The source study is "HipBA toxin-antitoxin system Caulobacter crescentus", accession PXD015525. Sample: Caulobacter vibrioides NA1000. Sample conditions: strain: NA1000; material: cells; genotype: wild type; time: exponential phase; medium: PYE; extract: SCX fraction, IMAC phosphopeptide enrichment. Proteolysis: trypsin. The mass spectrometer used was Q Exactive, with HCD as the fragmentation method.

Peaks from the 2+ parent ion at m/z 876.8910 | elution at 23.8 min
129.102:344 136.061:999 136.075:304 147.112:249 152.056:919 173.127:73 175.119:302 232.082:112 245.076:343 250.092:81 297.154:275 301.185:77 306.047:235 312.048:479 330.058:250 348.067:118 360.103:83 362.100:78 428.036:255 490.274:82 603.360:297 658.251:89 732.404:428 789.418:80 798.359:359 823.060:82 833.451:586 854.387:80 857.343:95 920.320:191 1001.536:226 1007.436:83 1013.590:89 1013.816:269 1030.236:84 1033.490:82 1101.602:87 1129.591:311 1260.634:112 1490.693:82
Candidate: RGYLIETPAQMDDED
Estimated probability: 0.99
Precursor error: +0.1 ppm
Bonds covered: 8 of 14
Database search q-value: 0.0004
Protein: GumN superfamily protein (CCNA_00734, A0A0H3C655)
Explained peaks:
| m/z | ion |
|---|---|
| 833.451 | b7 |
| 732.404 | b6 |
| 245.076 | y2-H2O |
| 1129.591 | b10 |
| 136.075 | immonium Y |
| 603.360 | b5 |
| 297.154 | PAQ internal |
| 1001.536 | b9 |
| 920.320 | y8 |
| 1260.634 | b11 |
| 658.251 | PAQMDD internal |
| 1101.602 | a10 |
| 360.103 | y3-H2O |
| 1490.693 | b13 |
| 490.274 | b4 |
| 362.100 | MDD internal |